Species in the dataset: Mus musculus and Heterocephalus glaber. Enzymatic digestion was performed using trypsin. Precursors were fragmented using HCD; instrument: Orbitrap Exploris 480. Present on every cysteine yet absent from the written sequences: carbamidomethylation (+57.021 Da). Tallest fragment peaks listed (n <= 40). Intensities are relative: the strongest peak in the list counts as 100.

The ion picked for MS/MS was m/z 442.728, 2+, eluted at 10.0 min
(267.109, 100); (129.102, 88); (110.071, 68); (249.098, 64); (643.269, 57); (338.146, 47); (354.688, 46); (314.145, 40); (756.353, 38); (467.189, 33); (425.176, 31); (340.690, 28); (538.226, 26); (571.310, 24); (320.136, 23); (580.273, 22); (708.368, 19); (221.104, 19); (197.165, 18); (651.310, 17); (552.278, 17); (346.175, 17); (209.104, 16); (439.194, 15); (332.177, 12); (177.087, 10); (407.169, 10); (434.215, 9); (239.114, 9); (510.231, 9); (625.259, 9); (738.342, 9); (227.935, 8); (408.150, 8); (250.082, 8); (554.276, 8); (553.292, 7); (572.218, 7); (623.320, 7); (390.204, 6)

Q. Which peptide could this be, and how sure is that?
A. KLAEEHAS
Confidence in the match: confident, 99%

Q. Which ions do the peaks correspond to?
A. imm(H) at 110.071, y2 at 177.087, y3 at 314.145, internal EHA-H2O at 320.136, internal EHA at 338.146, b6-NH3++ at 346.175, b6++ at 354.688, b7++ at 390.204, y4-H2O at 425.176, p-NH3++ at 434.215, internal AEEH at 467.189, b5 at 571.310, y6-H2O at 625.259, y6 at 643.269, b6 at 708.368, y7-H2O at 738.342, y7 at 756.353

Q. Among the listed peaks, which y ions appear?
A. y2, y3, y6 and y7.

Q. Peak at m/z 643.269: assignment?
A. m/z 643.269 corresponds to y6, i.e. the last 6 residues (AEEHAS), charge 1+.